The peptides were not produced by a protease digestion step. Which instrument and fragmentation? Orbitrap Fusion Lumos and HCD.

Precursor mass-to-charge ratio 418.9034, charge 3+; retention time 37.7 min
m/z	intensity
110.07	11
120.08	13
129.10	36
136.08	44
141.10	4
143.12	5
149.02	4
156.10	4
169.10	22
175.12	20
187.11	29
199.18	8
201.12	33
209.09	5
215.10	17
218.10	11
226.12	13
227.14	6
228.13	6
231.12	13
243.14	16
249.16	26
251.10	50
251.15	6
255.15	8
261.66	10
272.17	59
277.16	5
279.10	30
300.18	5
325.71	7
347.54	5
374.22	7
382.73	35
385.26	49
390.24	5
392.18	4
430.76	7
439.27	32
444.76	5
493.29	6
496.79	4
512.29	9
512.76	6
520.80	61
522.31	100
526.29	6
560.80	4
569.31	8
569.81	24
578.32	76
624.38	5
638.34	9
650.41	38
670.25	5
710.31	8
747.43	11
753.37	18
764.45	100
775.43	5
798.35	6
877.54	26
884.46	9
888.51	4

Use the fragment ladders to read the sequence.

Precursor m/z = 418.9034, charge = 3+, neutral mass = 1253.688 Da.

y series read C-terminus first; origin at water plus a proton (19.018):
y1 175.12: +156.10 = R
y2 272.17: +97.05 = P
y3 385.26: +113.09 = L/I
y4 522.31: +137.05 = H
y5 650.41: +128.10 = K
y6 764.45: +114.04 = N
y7 877.54: +113.09 = L/I
Step from the last y ion to MH+: 377.16 = a gap of unknown composition

Partial sequence: <377.16>LNKHLPR. Mass does not tell L from I, so L stands for either.

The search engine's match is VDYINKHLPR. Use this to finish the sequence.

Gap 377.16 -> VDY (377.159)
Its calculated mass is 1253.688 Da, and the precursor gives 1253.688.

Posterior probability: 0.99
Matched peaks: immonium H 110.07 | immonium Y 136.08 | y(1) 175.12 | a(2) 187.11 | b(2) 215.10 | int(IN) 228.13 | int(NK) 243.14 | int(YI-28) 249.16 | int(DY-28) 251.10 | int(HL) 251.15 | y(2)-17 255.15 | y(4)^2+ 261.66 | y(2) 272.17 | int(YI) 277.16 | int(DY) 279.10 | y(5)^2+ 325.71 | y(8)^3+ 347.54 | y(6)-17^2+ 374.22 | y(6)^2+ 382.73 | y(3) 385.26 | int(DYI) 392.18 | y(7)-17^2+ 430.76 | y(7)^2+ 439.27 | int(INKH) 493.29 | y(8)-17^2+ 512.29 | y(8)^2+ 520.80 | y(4) 522.31 | y(9)-18^2+ 569.31 | y(9)-17^2+ 569.81 | y(9)^2+ 578.32 | y(5) 650.41 | y(6)-17 747.43 | y(6) 764.45 | y(7) 877.54